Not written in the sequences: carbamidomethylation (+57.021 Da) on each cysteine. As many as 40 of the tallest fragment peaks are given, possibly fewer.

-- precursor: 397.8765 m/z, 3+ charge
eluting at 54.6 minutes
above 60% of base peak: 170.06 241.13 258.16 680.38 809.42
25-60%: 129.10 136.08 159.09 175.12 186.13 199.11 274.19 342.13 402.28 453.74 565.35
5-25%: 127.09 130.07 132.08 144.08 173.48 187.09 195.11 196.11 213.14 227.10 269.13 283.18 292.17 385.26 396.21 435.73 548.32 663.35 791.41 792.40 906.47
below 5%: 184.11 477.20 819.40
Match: WVPEDYKVR
P(correct): 0.99
Formula: C56H82N14O15 | Calculated mass: 1190.6084 Da | Mass error: -0.6 ppm | Share of listed intensity explained: 66% | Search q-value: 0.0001 | From protein: Adenylyl-sulphate reductase, alpha subunit (aprA, Q72DT2) | Position in protein: 433-441 | Protein's organism: Nitratidesulfovibrio vulgaris | Neutral mass: 1190.608 Da | Residues whose order the peaks leave open: W1-V2
Fragment annotation:
  809.42 y6
  680.38 y5
  258.16 a2
  565.35 y4
  453.74 y7^2
  199.11 int PE-CO
  159.09 immonium W
  402.28 y3
  175.12 y1
  274.19 y2
  342.13 int PED
  136.08 immonium Y
  227.10 int PE
  283.18 y4^2
  396.21 y6-H2O^2
  906.47 y7
  791.41 y6-H2O
  663.35 y5-NH3
  548.32 y4-NH3
  385.26 y3-NH3
  292.17 int YK

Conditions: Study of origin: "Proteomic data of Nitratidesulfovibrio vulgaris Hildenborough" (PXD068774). Sampled organism(s): Nitratidesulfovibrio vulgaris str. Hildenborough. Sample details: strain: Hildenborough DSM 644; material: whole cell pellet; treatment: no sulfamethoxazole; dose: 0 µM; medium: hydrogen, acetate, sulfate; time: day 31, late stationary phase; extract: tryptic digest of crude extract. The digest was prepared with trypsin. Acquisition details: instrument Orbitrap Fusion, fragmentation HCD.